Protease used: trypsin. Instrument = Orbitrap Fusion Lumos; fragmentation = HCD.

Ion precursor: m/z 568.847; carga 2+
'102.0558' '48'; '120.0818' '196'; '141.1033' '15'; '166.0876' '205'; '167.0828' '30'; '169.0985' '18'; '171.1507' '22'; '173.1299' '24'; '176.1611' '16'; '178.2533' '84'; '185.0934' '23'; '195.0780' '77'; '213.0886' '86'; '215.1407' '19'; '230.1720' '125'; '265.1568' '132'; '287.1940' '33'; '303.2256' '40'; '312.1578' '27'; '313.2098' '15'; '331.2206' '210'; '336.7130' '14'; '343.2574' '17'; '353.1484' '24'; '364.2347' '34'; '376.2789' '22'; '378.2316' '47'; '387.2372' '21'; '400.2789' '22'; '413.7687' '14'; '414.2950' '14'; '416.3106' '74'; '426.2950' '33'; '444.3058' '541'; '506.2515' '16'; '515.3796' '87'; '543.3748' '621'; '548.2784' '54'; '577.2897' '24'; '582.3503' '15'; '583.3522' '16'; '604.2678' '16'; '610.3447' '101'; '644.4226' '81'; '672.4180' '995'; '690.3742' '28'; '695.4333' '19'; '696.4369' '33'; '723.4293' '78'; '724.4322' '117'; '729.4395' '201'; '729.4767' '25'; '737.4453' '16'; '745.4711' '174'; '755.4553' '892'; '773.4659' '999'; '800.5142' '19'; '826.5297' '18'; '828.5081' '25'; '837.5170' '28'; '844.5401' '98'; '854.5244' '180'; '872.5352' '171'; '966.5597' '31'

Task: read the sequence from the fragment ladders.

The precursor at m/z 568.847 with charge 2+ has a neutral mass of 1135.679 Da.

For the b series, read from the N-terminus and start from a proton (1.007):
b1 331.2206: +330.2133 = T with the terminal +229.16
b2 444.3058: +113.0852 = L/I
b3 543.3748: +99.0690 = V
b4 672.4180: +129.0432 = E
b5 773.4659: +101.0479 = T
b6 872.5352: +99.0693 = V
MH+ minus water minus the last b ion: 246.14 = a gap that fits F + V (order open)

What the steps support is (tmt)-TLVETV<246.14>; they leave the rest open. L is written for L/I.

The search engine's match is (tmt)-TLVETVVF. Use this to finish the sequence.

246.14 Da is VF, whose residues add up to 246.137.
Its calculated mass is 1135.669 Da, and the precursor gives 1135.679.

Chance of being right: 0.99
Ion assignments: 102.0558 -> Imm-E, 120.0818 -> Imm-F, 166.0876 -> y1, 230.1720 -> tag ion, 265.1568 -> y2, 303.2256 -> a1, 331.2206 -> b1, 416.3106 -> a2, 426.2950 -> b2-H2O, 444.3058 -> b2, 515.3796 -> a3, 543.3748 -> b3, 644.4226 -> a4, 672.4180 -> b4, 745.4711 -> a5, 755.4553 -> b5-H2O, 773.4659 -> b5, 844.5401 -> a6, 854.5244 -> b6-H2O, 872.5352 -> b6